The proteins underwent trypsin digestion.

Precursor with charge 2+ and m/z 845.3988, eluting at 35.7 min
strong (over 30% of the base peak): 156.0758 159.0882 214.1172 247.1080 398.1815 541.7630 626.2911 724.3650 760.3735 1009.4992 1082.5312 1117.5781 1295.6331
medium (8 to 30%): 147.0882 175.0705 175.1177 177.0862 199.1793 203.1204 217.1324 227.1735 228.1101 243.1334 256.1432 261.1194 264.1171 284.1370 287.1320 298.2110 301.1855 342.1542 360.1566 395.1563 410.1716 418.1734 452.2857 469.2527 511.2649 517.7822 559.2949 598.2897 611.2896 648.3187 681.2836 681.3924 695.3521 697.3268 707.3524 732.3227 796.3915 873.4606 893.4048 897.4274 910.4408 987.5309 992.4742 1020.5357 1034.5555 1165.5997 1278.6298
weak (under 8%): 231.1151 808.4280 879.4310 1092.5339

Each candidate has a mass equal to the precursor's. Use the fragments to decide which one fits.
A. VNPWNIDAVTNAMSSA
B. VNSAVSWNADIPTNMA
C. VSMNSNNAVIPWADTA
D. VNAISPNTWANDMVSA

VNPWNIDAVTNAMSSA, candidate A.

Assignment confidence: 99%
Peak annotations: internal NPW at 398.1815, b9 at 1009.4992, b6 at 724.3650, b12 at 1295.6331, internal PWNID at 626.2911, b2 at 214.1172, imm(W) at 159.0882, b8 at 910.4408, y2 at 177.0862, internal TNA at 287.1320, internal PWNIDA at 697.3268, y3 at 264.1171, y7 at 681.2836, internal PWNI at 511.2649, b6-NH3 at 707.3524, b8-NH3 at 893.4048, b9-NH3 at 992.4742, b5 at 611.2896, internal TNAM at 418.1734, y4 at 395.1563, b10-H2O at 1092.5339